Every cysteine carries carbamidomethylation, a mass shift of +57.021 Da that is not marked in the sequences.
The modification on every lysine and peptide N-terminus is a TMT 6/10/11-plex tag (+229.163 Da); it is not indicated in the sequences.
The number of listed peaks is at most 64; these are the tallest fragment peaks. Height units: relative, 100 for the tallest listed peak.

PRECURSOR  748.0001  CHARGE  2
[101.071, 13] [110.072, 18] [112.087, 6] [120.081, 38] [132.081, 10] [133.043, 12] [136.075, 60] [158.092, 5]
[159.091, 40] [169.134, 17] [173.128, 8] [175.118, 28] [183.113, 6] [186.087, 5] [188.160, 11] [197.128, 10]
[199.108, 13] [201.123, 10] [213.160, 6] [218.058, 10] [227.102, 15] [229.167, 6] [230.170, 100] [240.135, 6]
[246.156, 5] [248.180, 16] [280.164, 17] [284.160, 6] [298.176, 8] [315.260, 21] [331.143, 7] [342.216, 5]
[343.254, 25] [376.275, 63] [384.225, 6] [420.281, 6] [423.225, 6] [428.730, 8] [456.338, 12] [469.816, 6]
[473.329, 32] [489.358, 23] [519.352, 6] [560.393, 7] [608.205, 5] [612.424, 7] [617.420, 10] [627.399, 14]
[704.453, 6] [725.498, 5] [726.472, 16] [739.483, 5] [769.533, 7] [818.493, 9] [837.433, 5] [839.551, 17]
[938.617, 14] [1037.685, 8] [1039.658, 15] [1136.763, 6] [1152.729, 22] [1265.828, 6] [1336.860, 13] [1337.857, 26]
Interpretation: LLGNVLVVVLAR - 99%
Calculated monoisotopic mass: 1493.9860 Da
Precursor mass error: -0.3 ppm
Bond coverage: 10 of 11
Interpreted peaks: y(1) 175.118, y(2) 246.156, y(7) 769.533, y(10) 1039.658, y(11) 1152.729, b(1) 343.254, b(2) 456.338, b(4) 627.399, b(5) 726.472, b(6) 839.551, b(7) 938.617, b(8) 1037.685, b(9) 1136.763, y(1)-NH3 158.092, y(3)-NH3 342.216, a(1) 315.260, prec-NH3++ 739.483, internal LGNV 384.225, imm R-NH3 112.087, cleaved tag 230.170

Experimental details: Species of origin: Bos taurus. Recorded for this sample: strain: Holstein; material: blood plasma. Digestion enzyme: trypsin. Instrument = Q Exactive Plus.